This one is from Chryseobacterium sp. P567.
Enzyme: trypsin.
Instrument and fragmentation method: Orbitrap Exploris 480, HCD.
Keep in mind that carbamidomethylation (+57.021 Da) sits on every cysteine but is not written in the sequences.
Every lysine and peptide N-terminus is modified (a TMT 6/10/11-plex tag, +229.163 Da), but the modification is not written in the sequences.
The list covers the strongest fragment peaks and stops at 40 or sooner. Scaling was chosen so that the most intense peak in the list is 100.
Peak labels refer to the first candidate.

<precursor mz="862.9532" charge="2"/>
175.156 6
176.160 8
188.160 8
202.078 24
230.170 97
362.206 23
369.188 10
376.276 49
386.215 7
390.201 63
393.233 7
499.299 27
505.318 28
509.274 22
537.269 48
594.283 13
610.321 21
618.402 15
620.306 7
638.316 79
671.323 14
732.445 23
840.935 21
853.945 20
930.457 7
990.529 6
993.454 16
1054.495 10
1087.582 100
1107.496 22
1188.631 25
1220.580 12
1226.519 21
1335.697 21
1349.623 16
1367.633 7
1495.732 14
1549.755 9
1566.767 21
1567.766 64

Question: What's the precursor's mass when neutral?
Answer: The calculation (m/z − 1.00728) × 2 returns 1723.892 Da.

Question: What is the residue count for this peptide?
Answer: It has 10 residues.

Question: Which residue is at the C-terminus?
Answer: Lysine, i.e. K.

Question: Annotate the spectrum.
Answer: y1 at 376.276, y2 at 505.318, y3 at 618.402, y4 at 732.445, y6 at 990.529, y7 at 1087.582, y8 at 1188.631, y9 at 1335.697, b1 at 390.201, b2 at 537.269, b3 at 638.316, b6 at 993.454, b7 at 1107.496, b8 at 1220.580, b9 at 1349.623, b3-H2O at 620.306, a1 at 362.206, a2 at 509.274, a3 at 610.321, prec-H2O^2 at 853.945, intact tag at 230.170

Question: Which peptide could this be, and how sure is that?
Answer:
1) CFTPEENLEK: 99%

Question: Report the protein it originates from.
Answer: Phenylacetic acid degradation bifunctional protein PaaZ (paaZ, A0A411DSJ9, Chryseobacterium indologenes), residues 731 to 740.

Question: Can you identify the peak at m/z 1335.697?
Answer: Ion y9 is the peak at m/z 1335.697: the last 9 residues (FTPEENLEK), charge 1+.

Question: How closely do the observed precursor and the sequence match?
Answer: Calculation gives m/z 862.9501, hence an error of +3.6 ppm.

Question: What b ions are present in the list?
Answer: b1, b2, b3, b6, b7, b8 and b9.